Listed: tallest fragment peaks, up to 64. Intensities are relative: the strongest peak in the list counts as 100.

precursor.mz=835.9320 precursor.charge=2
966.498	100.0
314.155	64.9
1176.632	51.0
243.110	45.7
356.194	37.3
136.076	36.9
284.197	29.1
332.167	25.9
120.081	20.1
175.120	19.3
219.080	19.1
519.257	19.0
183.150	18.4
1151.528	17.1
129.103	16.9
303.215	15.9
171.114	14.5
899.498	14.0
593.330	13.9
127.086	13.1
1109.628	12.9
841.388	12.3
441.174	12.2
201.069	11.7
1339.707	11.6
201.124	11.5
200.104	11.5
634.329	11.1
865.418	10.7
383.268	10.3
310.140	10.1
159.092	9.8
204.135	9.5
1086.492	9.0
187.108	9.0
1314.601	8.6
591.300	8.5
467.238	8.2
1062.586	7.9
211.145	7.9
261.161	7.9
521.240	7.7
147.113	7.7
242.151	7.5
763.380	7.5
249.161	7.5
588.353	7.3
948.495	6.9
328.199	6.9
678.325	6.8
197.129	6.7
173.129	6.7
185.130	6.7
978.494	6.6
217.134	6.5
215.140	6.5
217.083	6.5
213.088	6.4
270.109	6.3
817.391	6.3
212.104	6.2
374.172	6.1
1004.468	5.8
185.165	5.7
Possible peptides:
  MSIYPIPFEFIEGK (0.99)
Mods: none
Calculated mass: 1669.8426 Da
Intensity explained: 50%
Backbone bonds with an ion: 7 of 13
Peak identities: 147.113 = y1 +K, 204.135 = y2 +G, 593.330 = y5 +FIE, 966.498 = y8 +PFE, 1176.632 = y10 +PI, 1339.707 = y11 +Y, 219.080 = b2 +MS, 332.167 = b3 +I, 129.103 = y1-H2O, 187.108 = y2-NH3, 201.069 = b2-H2O, 314.155 = b3-H2O, 173.129 = SI-CO internal, 183.150 = PI-CO internal, 201.124 = SI internal, 211.145 = PI internal, 261.161 = FI internal, 374.172 = PFE internal, 521.240 = PFEF internal, 634.329 = PFEFI internal, 120.081 = imm. F, 136.076 = imm. Y

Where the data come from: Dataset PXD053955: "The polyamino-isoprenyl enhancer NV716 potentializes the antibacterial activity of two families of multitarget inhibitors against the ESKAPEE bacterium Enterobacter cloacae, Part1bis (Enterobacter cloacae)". The biological material was derived from Enterobacter cloacae. The sample: strain: ATCC 23355; material: cell lysate; extract: streptavidin enrichment of click-labelled proteins. Enzyme: trypsin. Instrument: Q Exactive Plus. Fragments with a clear isotope pattern were recalculated as singly charged ions.